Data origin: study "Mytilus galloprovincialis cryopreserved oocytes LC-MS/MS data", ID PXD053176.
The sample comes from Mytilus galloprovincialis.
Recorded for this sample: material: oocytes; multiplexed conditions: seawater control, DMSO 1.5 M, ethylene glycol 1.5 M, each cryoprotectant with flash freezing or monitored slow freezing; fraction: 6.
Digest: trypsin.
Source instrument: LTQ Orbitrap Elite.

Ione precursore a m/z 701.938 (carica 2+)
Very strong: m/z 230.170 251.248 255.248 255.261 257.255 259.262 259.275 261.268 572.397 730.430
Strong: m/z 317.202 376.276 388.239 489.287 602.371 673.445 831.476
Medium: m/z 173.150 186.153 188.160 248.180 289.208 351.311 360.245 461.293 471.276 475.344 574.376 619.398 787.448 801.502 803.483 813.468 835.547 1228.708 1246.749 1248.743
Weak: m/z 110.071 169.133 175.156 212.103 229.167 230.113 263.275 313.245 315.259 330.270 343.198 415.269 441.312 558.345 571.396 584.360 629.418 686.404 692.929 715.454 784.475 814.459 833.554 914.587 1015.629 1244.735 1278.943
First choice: (+229.16)-SATLQTPVK(+229.16)
Match confidence: confident
Mods: a TMT 6/10/11-plex tag on the N-terminus and a TMT 6/10/11-plex tag on K9 | Elemental formula: C57[13C]8H113N13[15N]2O18 | Calculated mass: 1401.8597 Da | Intensity explained: 43% | Backbone bonds with an ion: 8 of 8 | Termini: one end was not made by the enzyme
Peak labels:
  376.276 y1 +K(+229.16)
  475.344 y2 +V
  572.397 y3 +P
  673.445 y4 +T
  801.502 y5 +Q
  914.587 y6 +L
  1015.629 y7 +T
  317.202 b1 +(+229.16)-S
  388.239 b2 +A
  489.287 b3 +T
  602.371 b4 +L
  730.430 b5 +Q
  831.476 b6 +T
  784.475 y5-NH3
  471.276 b3-H2O
  584.360 b4-H2O
  813.468 b6-H2O
  289.208 a1
  360.245 a2
  461.293 a3
  574.376 a4
  803.483 a6
  692.929 precursor-H2O^2
  343.198 internal TLQ
  230.170 tag ion